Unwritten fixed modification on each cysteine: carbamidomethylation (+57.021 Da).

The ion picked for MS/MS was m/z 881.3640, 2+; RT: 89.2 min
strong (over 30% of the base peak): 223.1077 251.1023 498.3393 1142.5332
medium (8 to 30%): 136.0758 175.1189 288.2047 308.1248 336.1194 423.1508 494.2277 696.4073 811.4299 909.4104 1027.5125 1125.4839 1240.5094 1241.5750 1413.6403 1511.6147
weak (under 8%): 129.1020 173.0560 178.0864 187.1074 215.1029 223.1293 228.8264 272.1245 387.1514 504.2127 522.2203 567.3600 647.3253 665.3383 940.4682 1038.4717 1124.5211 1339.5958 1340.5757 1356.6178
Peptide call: SYGDVDSEDES(ph)PILR
Estimated confidence: secure, 99%
Other possibilities: none
Modified residues: phosphorylation on S11 | Elemental formula: C70H109N18O33P | Monoisotopic mass: 1760.7142 Da | Bonds covered: 10 of 14 | From protein: J domain-containing protein (dnj-25, A0A486WXP9)
Annotated peaks: 223.1077 = a2, 1142.5332 = y10-H3PO4, 498.3393 = y4, 251.1023 = b2, 423.1508 = b4, 1027.5125 = y9-H3PO4, 1125.4839 = y9, 175.1189 = y1, 1240.5094 = y10, 136.0758 = Y immonium, 811.4299 = y7-H3PO4, 288.2047 = y2, 1413.6403 = y13-H3PO4, 696.4073 = y6-H3PO4, 909.4104 = y7, 308.1248 = b3, 494.2277 = a5, 336.1194 = int. YGD, 1511.6147 = y13, 522.2203 = b5, 187.1074 = int. DV-CO, 215.1029 = int. DV, 504.2127 = b5-H2O, 567.3600 = y5-H3PO4, 387.1514 = int. GDVD, 940.4682 = y8-H3PO4, 647.3253 = y5-H2O, 272.1245 = int. GDV, 665.3383 = y5, 173.0560 = int. GD, 1356.6178 = y12-H3PO4

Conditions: Sample species: Caenorhabditis elegans. Conditions of this sample: material: whole animals, neuronal proteins labelled by TurboID; genotype: pan-neuronal pkc-1(A160E) gain of function; pan-neuronal TurboID; time: young adult; extract: streptavidin-enriched proteins, phosphopeptides. The enzyme used for digestion was trypsin. The fragmentation method was HCD, and the measurements were made on Q Exactive HF.